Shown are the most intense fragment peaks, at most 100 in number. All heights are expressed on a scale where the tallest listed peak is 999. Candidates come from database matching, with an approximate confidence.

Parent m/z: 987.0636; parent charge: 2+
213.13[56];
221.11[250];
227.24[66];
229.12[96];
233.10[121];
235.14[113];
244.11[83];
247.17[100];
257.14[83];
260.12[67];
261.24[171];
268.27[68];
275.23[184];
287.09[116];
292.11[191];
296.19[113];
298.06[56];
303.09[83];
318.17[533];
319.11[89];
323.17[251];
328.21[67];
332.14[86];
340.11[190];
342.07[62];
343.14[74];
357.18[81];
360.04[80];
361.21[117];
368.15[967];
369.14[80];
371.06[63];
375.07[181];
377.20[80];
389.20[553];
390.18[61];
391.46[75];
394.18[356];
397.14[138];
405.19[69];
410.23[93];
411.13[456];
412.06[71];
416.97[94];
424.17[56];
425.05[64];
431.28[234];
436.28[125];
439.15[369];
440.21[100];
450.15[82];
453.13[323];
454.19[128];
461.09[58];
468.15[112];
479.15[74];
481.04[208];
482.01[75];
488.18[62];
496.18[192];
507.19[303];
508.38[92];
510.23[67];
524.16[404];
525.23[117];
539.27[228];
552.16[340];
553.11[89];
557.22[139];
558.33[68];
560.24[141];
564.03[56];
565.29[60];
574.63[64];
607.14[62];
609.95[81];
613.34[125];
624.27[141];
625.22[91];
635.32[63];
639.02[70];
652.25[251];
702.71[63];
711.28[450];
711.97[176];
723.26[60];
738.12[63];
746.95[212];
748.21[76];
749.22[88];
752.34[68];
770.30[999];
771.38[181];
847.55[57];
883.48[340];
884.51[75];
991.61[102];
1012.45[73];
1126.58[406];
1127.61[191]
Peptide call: YGFLAPVVNELPIEGVKK
Conf.: 99%
Other possibilities: nothing close
Mods: none; Chemical formula: C94H149N21O25; Precursor mass error: +4.7 ppm; Bonds covered: 12 of 17; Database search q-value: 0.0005; Organism: Bacillus subtilis; Observed mass: 1972.113 Da; Order not shown by the fragments: Y1-G2, P6-V7, P12-I13, G15-V16
Explained peaks:
y2: 275.23
y4: 431.28
y5: 560.24
y7: 770.30
y8: 883.48
y9: 1012.45
y9++: 507.19
y10: 1126.58
y11++: 613.34
y13++: 711.28
y14++: 746.95
b2: 221.11
b3: 368.15
b4: 481.04
b5: 552.16
b7: 748.21
b8: 847.55
y2-H2O: 257.14
y3-NH3: 357.18
y7-H2O: 752.34
a3: 340.11
a4: 453.13
a5: 524.16
b3 M+1: 369.14
b4 M+1: 482.01
b5 M+1: 553.11
y7 M+1: 771.38
y8 M+1: 884.51
y10 M+1: 1127.61

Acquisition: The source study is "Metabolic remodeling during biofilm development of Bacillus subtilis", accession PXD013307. Taxon: Bacillus subtilis subsp. subtilis NCIB 3610 = ATCC 6051 = DSM 10. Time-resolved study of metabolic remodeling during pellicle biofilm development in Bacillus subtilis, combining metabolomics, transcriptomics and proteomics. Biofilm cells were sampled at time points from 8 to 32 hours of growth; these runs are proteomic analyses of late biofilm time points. Sample details: strain: NCIB 3610; material: pellicle biofilm cells; time: 32 h. Proteolysis: trypsin. Ion dissociation was performed by HCD. Low-resolution MS/MS; allow 0.5 m/z on fragment masses.